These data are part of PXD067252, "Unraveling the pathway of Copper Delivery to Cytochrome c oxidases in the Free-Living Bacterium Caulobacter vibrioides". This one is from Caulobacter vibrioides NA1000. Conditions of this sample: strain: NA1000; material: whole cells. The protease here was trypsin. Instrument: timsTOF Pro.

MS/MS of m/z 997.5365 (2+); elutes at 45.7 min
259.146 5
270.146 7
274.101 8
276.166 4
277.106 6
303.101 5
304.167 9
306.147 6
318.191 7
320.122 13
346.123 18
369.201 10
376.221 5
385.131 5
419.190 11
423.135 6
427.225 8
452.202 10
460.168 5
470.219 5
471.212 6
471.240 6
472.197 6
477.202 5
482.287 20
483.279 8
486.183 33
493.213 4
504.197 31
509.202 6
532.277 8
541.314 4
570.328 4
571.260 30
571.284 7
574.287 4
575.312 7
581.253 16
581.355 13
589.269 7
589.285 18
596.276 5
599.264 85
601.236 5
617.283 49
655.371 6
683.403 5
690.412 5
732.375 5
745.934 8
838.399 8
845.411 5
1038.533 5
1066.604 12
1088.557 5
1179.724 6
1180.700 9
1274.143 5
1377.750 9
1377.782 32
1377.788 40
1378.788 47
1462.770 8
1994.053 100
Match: GTDETIPTLAEALTVIGHR (prob. 90%)
Mods: none; Chemical formula: C86H144N24O30; Monoisotopic mass: 1993.0480 Da
Interpreted peaks:
* 369.201 = y3
* 482.287 = y4
* 581.355 = y5
* 1066.604 = y10
* 1377.782 = y13
* 745.934 = y14^2
* 274.101 = b3
* 504.197 = b5
* 617.283 = b6
* 385.131 = b4-18
* 486.183 = b5-18
* 599.264 = b6-18
* 589.285 = a6
* 1378.788 = y13 isotope